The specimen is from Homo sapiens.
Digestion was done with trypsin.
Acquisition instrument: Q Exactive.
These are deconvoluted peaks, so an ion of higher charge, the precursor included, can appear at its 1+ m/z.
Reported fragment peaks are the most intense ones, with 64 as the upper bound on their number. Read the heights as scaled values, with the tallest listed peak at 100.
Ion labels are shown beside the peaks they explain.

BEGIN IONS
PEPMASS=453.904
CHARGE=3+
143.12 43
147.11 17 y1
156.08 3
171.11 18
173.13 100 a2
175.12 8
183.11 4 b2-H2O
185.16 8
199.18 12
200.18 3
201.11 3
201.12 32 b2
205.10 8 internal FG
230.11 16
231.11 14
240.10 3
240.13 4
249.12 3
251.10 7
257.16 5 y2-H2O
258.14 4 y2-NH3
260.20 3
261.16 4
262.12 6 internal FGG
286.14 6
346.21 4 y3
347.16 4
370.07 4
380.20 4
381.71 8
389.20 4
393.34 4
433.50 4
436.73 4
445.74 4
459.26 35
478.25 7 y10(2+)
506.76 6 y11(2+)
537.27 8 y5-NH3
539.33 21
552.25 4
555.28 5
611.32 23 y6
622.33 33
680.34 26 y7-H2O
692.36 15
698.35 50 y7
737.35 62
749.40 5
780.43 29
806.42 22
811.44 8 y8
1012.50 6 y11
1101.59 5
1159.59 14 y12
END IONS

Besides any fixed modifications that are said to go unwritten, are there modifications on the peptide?
No, there is none to report.

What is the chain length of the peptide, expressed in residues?
Peptide length = 14 residues.

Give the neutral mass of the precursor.
Result 1358.690 Da; calc: (m/z − 1.00728) × 3.

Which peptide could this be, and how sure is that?
TVFGGSLSGAHAQK (99%)

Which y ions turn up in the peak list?
y1, y3, y6, y7, y8, y10, y11 and y12.

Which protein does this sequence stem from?
Propionyl-CoA carboxylase beta chain, mitochondrial (PCCB, P05166), residues 127 to 140.

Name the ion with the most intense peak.
The peak at m/z 173.13 is assigned to a2, which represents the first 2 residues (TV), charge 1+, minus CO.

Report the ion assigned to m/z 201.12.
Peak at m/z 201.12, assigned b2: the first 2 residues (TV), charge 1+.